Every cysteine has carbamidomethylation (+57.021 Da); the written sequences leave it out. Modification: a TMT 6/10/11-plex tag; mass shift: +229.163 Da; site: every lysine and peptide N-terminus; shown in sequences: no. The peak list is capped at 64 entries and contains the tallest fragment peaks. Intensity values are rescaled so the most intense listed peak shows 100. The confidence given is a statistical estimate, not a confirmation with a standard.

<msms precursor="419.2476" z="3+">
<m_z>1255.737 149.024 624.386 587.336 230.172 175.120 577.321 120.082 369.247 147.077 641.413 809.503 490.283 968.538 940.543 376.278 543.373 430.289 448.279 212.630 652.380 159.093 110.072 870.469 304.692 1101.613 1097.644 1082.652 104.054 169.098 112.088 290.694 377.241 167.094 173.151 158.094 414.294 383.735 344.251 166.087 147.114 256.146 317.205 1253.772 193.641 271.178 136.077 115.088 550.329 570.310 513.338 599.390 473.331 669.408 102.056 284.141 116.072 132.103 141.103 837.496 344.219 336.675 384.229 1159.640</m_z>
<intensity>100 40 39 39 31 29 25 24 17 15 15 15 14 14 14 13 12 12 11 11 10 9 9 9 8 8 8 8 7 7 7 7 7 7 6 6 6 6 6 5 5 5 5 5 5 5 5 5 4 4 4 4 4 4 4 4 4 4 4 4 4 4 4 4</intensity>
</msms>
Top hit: RPWPAMIR - low, 60% / RPWPAMLR - low, 40%
The I/L forms fit the peaks equally well.
Assigned peaks under the best match: 175.120 (y1), 490.283 (y4), 587.336 (y5), 870.469 (y7), 193.641 (b1 2+), 669.408 (b3), 383.735 (b4 2+), 837.496 (b5), 968.538 (b6), 158.094 (y1-NH3), 271.178 (y2-NH3), 570.310 (y5-NH3), 652.380 (b3-NH3), 641.413 (a3), 809.503 (a5), 940.543 (a6), 1255.737 (precursor), 104.054 (Imm-M), 112.088 (Imm-R-NH3), 159.093 (Imm-W), 230.172 (cleaved tag)

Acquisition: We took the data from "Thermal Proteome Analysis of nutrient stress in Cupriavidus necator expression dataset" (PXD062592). Species of origin: Cupriavidus necator H16. The sample: strain: H16; material: cells. Digestion of the proteins employed trypsin. Note that the instrument was Q Exactive. Charge deconvolution was applied to those fragments whose charge was readable.